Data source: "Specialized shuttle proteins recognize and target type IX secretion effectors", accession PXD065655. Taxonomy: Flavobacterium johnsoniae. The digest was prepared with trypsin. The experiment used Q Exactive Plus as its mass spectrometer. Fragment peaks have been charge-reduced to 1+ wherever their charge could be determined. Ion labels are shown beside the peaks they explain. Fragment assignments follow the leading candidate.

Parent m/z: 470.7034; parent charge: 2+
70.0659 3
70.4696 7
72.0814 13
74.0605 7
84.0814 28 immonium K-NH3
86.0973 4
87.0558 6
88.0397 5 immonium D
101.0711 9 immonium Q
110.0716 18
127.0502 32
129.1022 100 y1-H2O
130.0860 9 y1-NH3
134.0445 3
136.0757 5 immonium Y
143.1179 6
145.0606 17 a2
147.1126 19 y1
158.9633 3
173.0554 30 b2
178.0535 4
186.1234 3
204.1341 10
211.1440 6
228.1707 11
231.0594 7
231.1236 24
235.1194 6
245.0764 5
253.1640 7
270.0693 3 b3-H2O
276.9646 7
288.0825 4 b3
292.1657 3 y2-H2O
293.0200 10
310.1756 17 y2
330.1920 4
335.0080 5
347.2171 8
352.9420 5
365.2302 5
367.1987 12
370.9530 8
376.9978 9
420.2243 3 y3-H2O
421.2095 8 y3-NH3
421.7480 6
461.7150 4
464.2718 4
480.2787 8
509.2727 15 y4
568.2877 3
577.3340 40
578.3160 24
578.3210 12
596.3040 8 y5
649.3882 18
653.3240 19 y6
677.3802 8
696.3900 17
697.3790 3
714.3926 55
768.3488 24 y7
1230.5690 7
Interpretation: GDDGSAQYK
Certainty: near certain
Modified residues: none | Molecular formula: C38H57N11O17 | Theoretical neutral mass: 939.3934 Da | Intensity explained: 41% | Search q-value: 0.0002